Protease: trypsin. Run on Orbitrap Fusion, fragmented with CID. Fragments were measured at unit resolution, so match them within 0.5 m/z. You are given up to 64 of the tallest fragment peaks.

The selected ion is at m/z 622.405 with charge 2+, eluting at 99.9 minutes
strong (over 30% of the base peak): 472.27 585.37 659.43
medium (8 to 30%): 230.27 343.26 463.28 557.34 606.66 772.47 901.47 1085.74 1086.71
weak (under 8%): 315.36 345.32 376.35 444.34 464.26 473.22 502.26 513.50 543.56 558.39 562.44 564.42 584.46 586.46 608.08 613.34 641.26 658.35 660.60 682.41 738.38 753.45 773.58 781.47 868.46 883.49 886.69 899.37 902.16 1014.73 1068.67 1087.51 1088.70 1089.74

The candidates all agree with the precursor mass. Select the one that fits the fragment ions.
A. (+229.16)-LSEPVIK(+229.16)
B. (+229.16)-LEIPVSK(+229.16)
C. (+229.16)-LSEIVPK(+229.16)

B, (+229.16)-LEIPVSK(+229.16).

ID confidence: secure
Fragment assignments: 315.36 = a1, 343.26 = b1, 376.35 = y1, 444.34 = a2, 463.28 = y2, 464.26 = y2 M+1, 472.27 = b2, 473.22 = b2 M+1, 557.34 = a3, 562.44 = y3, 585.37 = b3, 586.46 = b3 M+1, 613.34 = precursor-H2O^2, 659.43 = y4, 660.60 = y4 M+1, 682.41 = b4, 772.47 = y5, 773.58 = y5 M+1, 781.47 = b5, 868.46 = b6, 883.49 = y6-H2O, 901.47 = y6